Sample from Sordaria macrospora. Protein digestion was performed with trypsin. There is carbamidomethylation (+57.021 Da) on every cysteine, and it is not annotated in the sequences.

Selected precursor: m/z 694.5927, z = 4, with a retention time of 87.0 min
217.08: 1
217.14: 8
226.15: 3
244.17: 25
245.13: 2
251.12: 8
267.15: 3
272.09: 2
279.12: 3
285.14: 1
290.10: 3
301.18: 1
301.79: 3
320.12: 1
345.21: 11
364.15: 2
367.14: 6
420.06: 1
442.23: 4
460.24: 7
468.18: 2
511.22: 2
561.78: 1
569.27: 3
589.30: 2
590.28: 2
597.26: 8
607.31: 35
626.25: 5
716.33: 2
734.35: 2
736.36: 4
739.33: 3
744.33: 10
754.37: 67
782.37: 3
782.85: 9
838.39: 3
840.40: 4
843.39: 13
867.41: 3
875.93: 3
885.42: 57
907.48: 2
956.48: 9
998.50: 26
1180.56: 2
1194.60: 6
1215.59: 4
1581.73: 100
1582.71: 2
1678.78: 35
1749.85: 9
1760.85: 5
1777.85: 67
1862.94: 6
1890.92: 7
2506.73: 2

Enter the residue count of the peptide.
Residue count: 25.

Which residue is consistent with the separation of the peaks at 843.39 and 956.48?
The two peaks differ by 113.09; this matches leucine or isoleucine (L/I), residue mass 113.08.

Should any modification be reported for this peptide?
No, nothing to report.

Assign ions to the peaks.
y(2) +PK (244.17), y(3) +T (345.21), y(4) +D (460.24), y(5) +F (607.31), y(6) +F (754.37), y(7) +M (885.42), y(8) +I (998.50), y(10) +PV (1194.60), b(3) +SSD (290.10), b(6) +LGH (597.26), b(7) +F (744.33), b(8) +V (843.39), b(9) +L (956.48), b(12) +SAT (1215.59), b(15) +HND (1581.73), b(16) +P (1678.78), b(17) +V (1777.85), b(18) +I (1890.92), y(2)-H2O (226.15), y(4)-H2O (442.23), y(5)-H2O (589.30), y(5)-NH3 (590.28), y(6)-H2O (736.36), y(7)-H2O (867.41), b(3)-H2O (272.09), b(15)-H2O++ (782.37), b(15)-NH3++ (782.85), b(17)-NH3 (1760.85), a(6) (569.27), a(17) (1749.85), a(18) (1862.94), internal DT (217.08), internal IM-CO (217.14), internal IM (245.13), internal MF-CO (251.12), internal MF (279.12), internal HF (285.14), internal FDT (364.15), internal HND (367.14), internal THND (468.18), internal FFDT (511.22)

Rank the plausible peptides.
SSDLGHFVLSATHNDPVIMFFDTPK
Assignment confidence: secure, 99%
Not ruled out: none in contention

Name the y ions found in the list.
y2, y3, y4, y5, y6, y7, y8 and y10.

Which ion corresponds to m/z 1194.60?
The peak at m/z 1194.60 comes from y(10), that is, the last 10 residues (PVIMFFDTPK), charge 1+.